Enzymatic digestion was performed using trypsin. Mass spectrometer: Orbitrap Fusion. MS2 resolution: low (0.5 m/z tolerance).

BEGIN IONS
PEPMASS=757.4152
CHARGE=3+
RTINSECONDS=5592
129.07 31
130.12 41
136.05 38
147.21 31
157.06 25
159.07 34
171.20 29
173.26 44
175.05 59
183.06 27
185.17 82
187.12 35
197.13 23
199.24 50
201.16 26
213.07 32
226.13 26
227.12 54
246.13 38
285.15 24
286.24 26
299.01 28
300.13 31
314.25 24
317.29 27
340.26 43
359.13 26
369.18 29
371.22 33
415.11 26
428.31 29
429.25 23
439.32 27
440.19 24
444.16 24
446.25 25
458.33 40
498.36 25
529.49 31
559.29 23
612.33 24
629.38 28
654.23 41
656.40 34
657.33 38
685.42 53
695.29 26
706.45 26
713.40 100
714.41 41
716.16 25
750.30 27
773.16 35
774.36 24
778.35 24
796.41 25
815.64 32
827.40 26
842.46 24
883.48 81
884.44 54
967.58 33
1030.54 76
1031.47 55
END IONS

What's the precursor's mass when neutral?
M = (m/z − 1.00728) × 3 = 2269.224 Da.

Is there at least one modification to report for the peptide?
Yes, specifically oxidation on M14.

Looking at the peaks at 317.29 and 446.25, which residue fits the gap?
For a gap of 128.96, the match is glutamate (E), with residue mass 129.04.

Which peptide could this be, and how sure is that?
IVSTGVSGLSPEIM[+15.9949]GLGPIEAVK
Assignment confidence: secure

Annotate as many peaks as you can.
y1-H2O (129.07); y1 (147.21); y3²⁺ (159.07); a2 (185.17); b4²⁺ (201.16); b2 (213.07); y2 (246.13); b3 (300.13); y3 (317.29); y4-H2O (428.31); y4 (446.25); b5 (458.33); y5 (559.29); y6 (656.40); y13²⁺ (685.42); y7 (713.40); y7 isotope (714.41); b9-H2O (796.41); y9 (883.48); y9 isotope (884.44); y10 (1030.54); y10 isotope (1031.47)

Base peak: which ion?
m/z 713.40 is due to y7, that is, the last 7 residues (GPIEAVK), charge 1+.